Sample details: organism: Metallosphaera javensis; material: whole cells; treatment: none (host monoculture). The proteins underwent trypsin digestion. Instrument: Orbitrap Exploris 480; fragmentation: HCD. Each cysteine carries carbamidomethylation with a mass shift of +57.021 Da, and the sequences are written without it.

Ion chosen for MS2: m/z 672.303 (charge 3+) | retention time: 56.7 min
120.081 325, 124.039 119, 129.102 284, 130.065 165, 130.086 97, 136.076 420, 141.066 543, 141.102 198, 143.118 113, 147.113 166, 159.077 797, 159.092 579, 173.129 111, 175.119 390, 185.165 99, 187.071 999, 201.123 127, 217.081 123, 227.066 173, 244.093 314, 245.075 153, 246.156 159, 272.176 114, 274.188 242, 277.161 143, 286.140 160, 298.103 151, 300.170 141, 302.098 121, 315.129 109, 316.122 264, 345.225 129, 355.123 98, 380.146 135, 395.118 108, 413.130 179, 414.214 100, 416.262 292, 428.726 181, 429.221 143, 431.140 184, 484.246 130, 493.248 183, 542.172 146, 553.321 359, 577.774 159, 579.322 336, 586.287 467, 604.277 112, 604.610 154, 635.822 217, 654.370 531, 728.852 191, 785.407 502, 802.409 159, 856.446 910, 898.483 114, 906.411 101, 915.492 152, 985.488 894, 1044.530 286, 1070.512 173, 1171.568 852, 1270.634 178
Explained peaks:
159.077  a2
159.092  imm. W
175.119  y1
187.071  b2
217.081  int(DE-CO)
227.066  int(DE-H2O)
244.093  int(QD)
245.075  int(DE)
246.156  y2
277.161  y5 2+
286.140  int(GEV)
298.103  b3-NH3
302.098  int(DEG)
315.129  b3
345.225  y3
413.130  b4-NH3
416.262  y4
428.726  y8 2+
431.140  int(DEGE)
484.246  y9-H2O 2+
493.248  y9 2+
542.172  b5-NH3
553.321  y5
577.774  y10-NH3 2+
586.287  y10 2+
635.822  y11 2+
654.370  y6
728.852  y13 2+
785.407  y7
856.446  y8
906.411  y16-NH3 2+
985.488  y9
1171.568  y10
1270.634  y11
Rank 1: GEQDEGEVWEAMTHAVAR
Confidence: firm
Mods: none
Share of listed intensity explained: 67%
Backbone bonds with an ion: 14 of 17
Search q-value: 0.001
Measured neutral mass: 2013.887 Da
Cleavage: one end was not made by the enzyme